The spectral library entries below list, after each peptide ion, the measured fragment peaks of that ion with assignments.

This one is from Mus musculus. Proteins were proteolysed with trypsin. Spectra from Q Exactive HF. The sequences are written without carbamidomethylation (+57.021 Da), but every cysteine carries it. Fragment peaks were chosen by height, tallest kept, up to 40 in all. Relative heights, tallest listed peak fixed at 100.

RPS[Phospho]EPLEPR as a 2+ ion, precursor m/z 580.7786
129.102(6%)
136.062(17%)
148.394(2%)
152.057(27%)
157.109(5%) <y1-H2O>
158.093(4%) <y1-NH3>
175.119(26%) <y1>
195.113(5%)
216.099(4%)
246.156(3%)
254.162(32%) <b2>
255.144(15%) <y2-NH3>
258.149(3%)
272.172(100%) <y2>
312.049(4%)
323.181(7%) <b3-H3PO4>
390.793(3%)
452.226(6%) <b4-H3PO4>
454.215(3%)
476.269(4%)
487.733(4%)
515.289(4%)
532.290(2%)
609.310(5%)
611.356(28%) <y5>
612.347(21%)
722.365(4%)
738.352(4%)
763.405(21%)
773.381(11%)
791.406(38%) <b7-H3PO4>
809.414(31%) <y7-H3PO4>
875.472(5%)
906.457(5%) <y8-H3PO4>
1044.556(21%)
1062.567(85%)
1080.570(26%)
ID confidence: secure, 99%

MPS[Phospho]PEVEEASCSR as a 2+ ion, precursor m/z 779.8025
129.102(16%)
136.050(4%)
136.062(90%)
136.074(3%)
139.086(3%)
150.077(12%)
152.057(100%)
153.041(19%)
167.082(10%)
169.097(4%)
175.118(10%) <y1>
185.128(4%)
227.027(3%)
227.103(6%)
232.084(3%)
250.119(4%)
265.059(3%)
296.124(23%)
297.187(3%)
298.122(4%) <b3-H3PO4>
306.049(3%)
312.049(39%)
324.116(3%)
330.060(26%)
331.802(3%)
363.019(3%)
396.100(4%) <b3>
472.017(3%)
500.777(4%)
509.215(5%) <y4>
580.253(12%) <y5>
709.290(22%) <y6>
747.344(7%)
748.358(4%)
838.335(37%) <y7>
937.404(32%) <y8>
1066.448(9%) <y9>
1163.489(25%) <y10>
1232.527(6%) <y11-H3PO4>
1234.501(5%)
ID confidence: secure, 99%

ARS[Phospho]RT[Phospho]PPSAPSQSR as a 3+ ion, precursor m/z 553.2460
129.103(2%)
136.062(10%)
167.079(2%)
175.119(5%) <y1>
189.861(2%)
209.462(3%)
209.482(5%)
211.119(3%) <b2-NH3>
227.138(10%) <b4-H3PO4²⁺>
263.664(3%)
277.661(2%)
280.602(3%)
287.649(5%) <y5²⁺>
295.171(1%)
303.645(3%)
339.671(3%)
430.737(3%)
464.239(2%)
481.926(5%)
519.278(4%)
536.307(90%)
574.297(33%) <y5>
588.334(6%)
591.297(9%)
633.359(8%)
634.283(27%) <b5-H3PO4>
645.332(9%) <y6>
732.369(25%) <y7>
829.410(62%) <y8>
926.471(87%) <y9>
1461.767(100%)
1479.773(91%)
ID confidence: secure, 99%

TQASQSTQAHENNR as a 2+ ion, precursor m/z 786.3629
129.103(11%)
136.062(39%)
152.057(16%)
175.119(20%) <y1>
195.076(16%)
202.119(6%) <a2>
207.833(8%)
212.103(9%) <b2-H2O>
216.098(6%) <int. SQ>
226.083(7%)
230.114(88%) <b2>
301.150(26%) <b3>
306.051(5%)
370.171(6%) <b4-H2O>
388.184(9%) <b4>
403.204(25%) <y3>
420.080(11%)
532.247(30%) <y4>
584.264(10%) <y10-NH3²⁺>
652.283(7%) <y5-NH3>
669.305(58%) <y5>
678.074(6%)
740.343(59%) <y6>
851.374(10%) <y7-NH3>
868.407(40%) <y7>
969.450(49%) <y8>
1021.448(10%)
1039.458(12%) <y9-NH3>
1056.482(100%) <y9>
1167.507(21%) <y10-NH3>
1184.537(26%) <y10>
1254.543(8%) <y11-NH3>
1271.578(61%) <y11>
1272.564(26%)
1324.580(9%)
1325.583(12%) <y12-NH3>
1342.612(90%) <y12>
1344.601(10%)
1455.652(7%)
1473.676(50%)
ID confidence: secure, 99%